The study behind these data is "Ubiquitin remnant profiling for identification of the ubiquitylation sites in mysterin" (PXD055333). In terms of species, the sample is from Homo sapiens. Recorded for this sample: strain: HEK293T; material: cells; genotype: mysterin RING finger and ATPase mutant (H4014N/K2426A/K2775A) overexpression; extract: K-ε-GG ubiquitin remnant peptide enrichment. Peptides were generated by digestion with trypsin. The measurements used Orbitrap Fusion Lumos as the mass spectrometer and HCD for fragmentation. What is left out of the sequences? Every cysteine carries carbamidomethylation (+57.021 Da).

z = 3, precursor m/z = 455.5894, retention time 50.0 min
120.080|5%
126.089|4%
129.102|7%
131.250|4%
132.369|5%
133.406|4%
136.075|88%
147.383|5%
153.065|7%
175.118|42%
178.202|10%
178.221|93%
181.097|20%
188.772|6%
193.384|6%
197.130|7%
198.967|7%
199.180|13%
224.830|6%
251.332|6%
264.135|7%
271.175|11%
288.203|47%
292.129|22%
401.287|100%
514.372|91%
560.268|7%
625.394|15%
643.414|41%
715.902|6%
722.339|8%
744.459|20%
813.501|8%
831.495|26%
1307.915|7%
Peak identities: y3 at 401.29, y4 at 514.37, imm Y at 136.08, y2 at 288.20, y1 at 175.12, y5 at 643.41, y7 at 831.50, b2 at 292.13, y6 at 744.46, y2-NH3 at 271.18, internal-K[+114.0429]STE at 560.27, a2 at 264.14
Peptide call: YQK[+114.0429]STELLIR
P(correct): 99%
PTMs: a diglycine remnant of ubiquitin on K3
Molecular formula: C60H101N17O19
Calculated monoisotopic mass: 1363.7460 Da
Error: +0.3 ppm
Intensity explained: 66%
Backbone bonds with an ion: 8 of 9
Measured neutral mass: 1363.746 Da
Order taken from the database: Y1-Q2